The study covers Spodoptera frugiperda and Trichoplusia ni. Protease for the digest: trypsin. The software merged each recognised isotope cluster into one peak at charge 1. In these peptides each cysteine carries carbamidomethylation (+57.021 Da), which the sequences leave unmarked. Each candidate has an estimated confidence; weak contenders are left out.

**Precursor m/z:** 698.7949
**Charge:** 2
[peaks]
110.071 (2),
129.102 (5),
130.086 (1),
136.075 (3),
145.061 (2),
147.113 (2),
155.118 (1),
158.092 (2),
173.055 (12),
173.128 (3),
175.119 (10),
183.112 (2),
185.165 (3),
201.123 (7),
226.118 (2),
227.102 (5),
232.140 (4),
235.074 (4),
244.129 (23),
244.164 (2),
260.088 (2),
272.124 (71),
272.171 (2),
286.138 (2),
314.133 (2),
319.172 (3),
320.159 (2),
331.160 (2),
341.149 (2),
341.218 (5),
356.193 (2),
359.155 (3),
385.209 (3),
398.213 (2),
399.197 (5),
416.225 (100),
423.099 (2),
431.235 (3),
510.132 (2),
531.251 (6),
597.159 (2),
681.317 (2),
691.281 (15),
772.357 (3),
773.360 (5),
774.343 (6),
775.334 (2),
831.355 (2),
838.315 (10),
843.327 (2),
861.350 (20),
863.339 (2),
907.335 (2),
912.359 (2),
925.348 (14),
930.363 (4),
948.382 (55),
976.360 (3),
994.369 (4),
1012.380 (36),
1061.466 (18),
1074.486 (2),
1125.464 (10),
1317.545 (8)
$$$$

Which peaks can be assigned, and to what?
175.119,y1
232.140,y2
319.172,y3
416.225,y4
531.251,y5
691.281,y6
838.315,y7
925.348,y8
1012.380,y9
1125.464,y10
173.055,b2
272.124,b3
385.209,b4
158.092,y1-17
398.213,y4-18
399.197,y4-17
861.350,y8-64
907.335,y8-18
948.382,y9-64
994.369,y9-18
1061.466,y10-64
145.061,a2
244.129,a3
173.128,IS-28 internal
183.112,IS-18 internal
201.123,IS internal
235.074,SM[Oxidation] internal
423.099,M[Oxidation]CD internal
510.132,SM[Oxidation]CD internal

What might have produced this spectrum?
DGVISSM[Oxidation]CDPSGR
Confidence: 99%

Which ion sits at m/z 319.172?
The peak at m/z 319.172 comes from y3, that is, the last 3 residues (SGR), charge 1+.

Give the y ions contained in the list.
y1, y2, y3, y4, y5, y6, y7, y8, y9 and y10.

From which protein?
Adipocyte plasma membrane-associated protein Hemomucin-like (LOC118275760, A0A9R0EPE1, Spodoptera frugiperda), residues 198 to 210.

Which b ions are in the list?
b2, b3 and b4.